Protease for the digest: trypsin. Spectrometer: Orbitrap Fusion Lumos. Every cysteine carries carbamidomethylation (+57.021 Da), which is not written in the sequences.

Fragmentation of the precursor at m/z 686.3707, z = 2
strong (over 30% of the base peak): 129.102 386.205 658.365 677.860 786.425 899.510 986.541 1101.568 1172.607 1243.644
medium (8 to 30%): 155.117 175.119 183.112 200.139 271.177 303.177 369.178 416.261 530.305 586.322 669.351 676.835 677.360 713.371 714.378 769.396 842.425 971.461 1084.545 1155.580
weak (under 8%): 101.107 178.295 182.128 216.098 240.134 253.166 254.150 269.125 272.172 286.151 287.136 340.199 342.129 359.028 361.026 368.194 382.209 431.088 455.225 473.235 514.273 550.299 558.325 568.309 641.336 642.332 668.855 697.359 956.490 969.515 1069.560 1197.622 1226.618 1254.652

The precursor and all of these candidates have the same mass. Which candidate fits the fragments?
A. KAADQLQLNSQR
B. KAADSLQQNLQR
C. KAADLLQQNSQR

B
How many b and y ions match? 11 for A, 21 for B and 11 for C.

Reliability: confident
Identified fragments: y(1) (175.12) | y(2) (303.18) | y(3) (416.26) | y(4) (530.31) | y(5) (658.37) | y(6) (786.43) | y(7) (899.51) | y(8) (986.54) | y(9) (1101.57) | y(10) (1172.61) | y(11) (1243.64) | b(2) (200.14) | b(3) (271.18) | b(4) (386.21) | b(5) (473.24) | b(6) (586.32) | b(7) (714.38) | b(8) (842.43) | b(9) (956.49) | b(10) (1069.56) | b(11) (1197.62) | y(2)-NH3 (286.15) | y(5)-NH3 (641.34) | y(6)-NH3 (769.40) | y(8)-NH3 (969.52) | y(9)-NH3 (1084.55) | y(10)-NH3 (1155.58) | y(11)-NH3 (1226.62) | b(2)-H2O (182.13) | b(2)-NH3 (183.11) | b(3)-H2O (253.17) | b(3)-NH3 (254.15) | b(4)-H2O (368.19) | b(4)-NH3 (369.18) | b(5)-H2O (455.23) | b(6)-H2O (568.31) | b(7)-NH3 (697.36) | a(1) (101.11) | a(6) (558.33) | prec-H2O++ (677.36) | prec-NH3++ (677.86)